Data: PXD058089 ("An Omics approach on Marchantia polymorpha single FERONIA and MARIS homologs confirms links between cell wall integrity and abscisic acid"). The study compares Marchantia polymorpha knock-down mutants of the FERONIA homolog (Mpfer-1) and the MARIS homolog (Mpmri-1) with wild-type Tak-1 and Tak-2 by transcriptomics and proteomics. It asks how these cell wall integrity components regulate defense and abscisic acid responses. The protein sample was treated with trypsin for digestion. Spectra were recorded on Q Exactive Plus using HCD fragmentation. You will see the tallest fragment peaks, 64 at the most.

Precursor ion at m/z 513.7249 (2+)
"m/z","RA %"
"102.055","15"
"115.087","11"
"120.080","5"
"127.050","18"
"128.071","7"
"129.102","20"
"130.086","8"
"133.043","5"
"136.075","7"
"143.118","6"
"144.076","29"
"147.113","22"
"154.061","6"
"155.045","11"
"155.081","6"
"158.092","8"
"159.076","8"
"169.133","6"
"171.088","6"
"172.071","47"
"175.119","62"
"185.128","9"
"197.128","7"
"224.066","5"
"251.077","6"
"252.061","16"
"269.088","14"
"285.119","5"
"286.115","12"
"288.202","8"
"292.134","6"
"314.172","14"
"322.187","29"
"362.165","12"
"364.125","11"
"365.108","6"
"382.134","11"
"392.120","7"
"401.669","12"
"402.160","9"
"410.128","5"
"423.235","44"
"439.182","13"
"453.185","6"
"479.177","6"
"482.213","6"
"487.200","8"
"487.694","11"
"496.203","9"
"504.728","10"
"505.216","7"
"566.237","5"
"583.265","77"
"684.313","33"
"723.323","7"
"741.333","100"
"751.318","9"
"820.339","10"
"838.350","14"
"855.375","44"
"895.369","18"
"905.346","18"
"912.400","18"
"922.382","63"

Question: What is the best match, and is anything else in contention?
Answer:
1. NGNGTC(+57.02)TFR - high, 99%

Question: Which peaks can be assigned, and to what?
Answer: 120.080 [imm. F]; 133.043 [imm. C(cam)]; 144.076 [a2]; 154.061 [b2-H2O]; 155.045 [b2-NH3]; 158.092 [y1-NH3]; 159.076 [int GT]; 172.071 [b2]; 175.119 [y1]; 269.088 [b3-NH3]; 286.115 [b3]; 292.134 [y4++]; 322.187 [y2]; 362.165 [y6-H2O++]; 423.235 [y3]; 505.216 [p-NH3++]; 566.237 [y4-NH3]; 583.265 [y4]; 684.313 [y5]; 723.323 [y6-H2O]; 741.333 [y6]; 838.350 [y7-NH3]; 855.375 [y7]; 895.369 [y8-NH3]; 912.400 [y8]

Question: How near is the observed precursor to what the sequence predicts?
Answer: The theoretical value, m/z 513.7247, yields a relative error of +0.4 ppm.